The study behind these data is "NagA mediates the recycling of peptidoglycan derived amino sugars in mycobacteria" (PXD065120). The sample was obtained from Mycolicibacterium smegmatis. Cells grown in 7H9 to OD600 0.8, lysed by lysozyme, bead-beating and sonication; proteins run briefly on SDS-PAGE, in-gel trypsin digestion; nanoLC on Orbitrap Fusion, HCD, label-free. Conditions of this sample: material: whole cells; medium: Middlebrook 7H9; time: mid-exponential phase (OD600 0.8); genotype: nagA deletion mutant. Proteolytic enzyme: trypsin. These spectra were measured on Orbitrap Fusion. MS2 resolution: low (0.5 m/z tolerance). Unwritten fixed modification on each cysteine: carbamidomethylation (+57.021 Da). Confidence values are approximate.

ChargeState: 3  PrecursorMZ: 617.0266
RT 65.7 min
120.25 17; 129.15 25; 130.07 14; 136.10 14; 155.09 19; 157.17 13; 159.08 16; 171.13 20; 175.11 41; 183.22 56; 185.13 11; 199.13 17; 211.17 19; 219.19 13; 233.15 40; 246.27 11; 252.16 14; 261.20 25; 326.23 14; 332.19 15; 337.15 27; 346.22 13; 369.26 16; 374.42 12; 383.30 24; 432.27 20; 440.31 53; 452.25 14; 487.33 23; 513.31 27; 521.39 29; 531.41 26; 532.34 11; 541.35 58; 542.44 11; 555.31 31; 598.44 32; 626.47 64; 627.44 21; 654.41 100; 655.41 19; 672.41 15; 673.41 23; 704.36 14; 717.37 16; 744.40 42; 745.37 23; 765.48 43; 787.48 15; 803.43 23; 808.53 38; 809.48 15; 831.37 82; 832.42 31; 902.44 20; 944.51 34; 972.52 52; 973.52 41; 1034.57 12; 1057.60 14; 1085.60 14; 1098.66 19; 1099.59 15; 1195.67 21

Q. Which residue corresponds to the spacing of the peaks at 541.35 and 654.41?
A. Observed difference: 113.06. Matching residue: leucine or isoleucine (L/I). Residue mass: 113.08.

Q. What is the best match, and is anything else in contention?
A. RLVTAIPGPISQELQAR, high

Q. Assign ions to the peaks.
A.
a1 129.15
y1 175.11
b3++ 185.13
y2 246.27
b2-H2O 252.16
b3 369.26
b4-H2O 452.25
y4 487.33
y9++ 521.39
b5 541.35
b5 13C 542.44
y11++ 598.44
a6 626.47
b6 654.41
b6 13C 655.41
y6 744.40
y6 13C 745.37
b8 808.53
b8 13C 809.48
y7 831.37
y7 13C 832.42
y8 944.51
y10 1098.66
y10 13C 1099.59
y11 1195.67

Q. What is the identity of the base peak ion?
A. Ion b6 is the peak at m/z 654.41: the first 6 residues (RLVTAI), charge 1+.

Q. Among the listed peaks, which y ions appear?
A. y1, y2, y4, y6, y7, y8, y9, y10 and y11.

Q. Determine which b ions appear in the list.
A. b3, b5, b6 and b8.